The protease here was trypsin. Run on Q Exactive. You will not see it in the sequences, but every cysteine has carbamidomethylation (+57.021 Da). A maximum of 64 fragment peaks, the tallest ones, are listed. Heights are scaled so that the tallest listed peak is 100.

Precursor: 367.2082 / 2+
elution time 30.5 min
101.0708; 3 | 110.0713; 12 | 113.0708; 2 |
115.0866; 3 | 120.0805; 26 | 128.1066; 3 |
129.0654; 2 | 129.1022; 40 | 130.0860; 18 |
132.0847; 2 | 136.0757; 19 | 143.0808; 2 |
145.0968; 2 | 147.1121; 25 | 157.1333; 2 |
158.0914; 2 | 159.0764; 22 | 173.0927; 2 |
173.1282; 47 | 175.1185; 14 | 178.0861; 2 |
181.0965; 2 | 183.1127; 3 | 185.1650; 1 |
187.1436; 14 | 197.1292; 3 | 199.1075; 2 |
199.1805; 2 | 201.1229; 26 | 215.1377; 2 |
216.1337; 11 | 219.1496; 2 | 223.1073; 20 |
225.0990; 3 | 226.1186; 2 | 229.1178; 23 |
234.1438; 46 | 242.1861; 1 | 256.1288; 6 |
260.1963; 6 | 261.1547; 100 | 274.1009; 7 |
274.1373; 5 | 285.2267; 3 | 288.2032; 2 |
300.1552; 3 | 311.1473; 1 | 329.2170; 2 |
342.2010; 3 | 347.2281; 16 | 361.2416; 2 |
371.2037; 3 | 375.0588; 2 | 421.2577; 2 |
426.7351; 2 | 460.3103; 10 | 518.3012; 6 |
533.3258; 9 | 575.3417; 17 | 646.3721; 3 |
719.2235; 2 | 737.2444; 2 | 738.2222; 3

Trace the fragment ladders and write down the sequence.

Precursor m/z 367.2082, charge 2+, neutral mass 732.402 Da.

The y series is read from the C-terminus and starts from water plus a proton (19.018):
y1 147.1121: +128.0943 = K
y2 234.1438: +87.0317 = S
y3 347.2281: +113.0843 = L/I
y4 460.3103: +113.0822 = L/I
y5 575.3417: +115.0314 = D
y6 646.3721: +71.0304 = A
Gap between the last y ion and the whole peptide (MH+): 87.04 = S

b ladder as read from the N-terminus, with a proton (1.007) as the base:
b2 159.0764: +158.0691 = a gap that fits A + S, or G + T (order open)
b3 274.1009: +115.0245 = D

The spectrum matches SADLLSK, whose calculated mass is 732.402 Da. The masses do not tell L from I, so that choice is not read from the ladders.

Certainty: very high
Peak assignments: y1-18 129.1022, y1-17 130.0860, y1 147.1121, b2 159.0764, y2-18 216.1337, y2 234.1438, b3 274.1009, int(ADL) 300.1552, y3-18 329.2170, int(DLL) 342.2010, y3 347.2281, y4 460.3103, y5 575.3417, y6 646.3721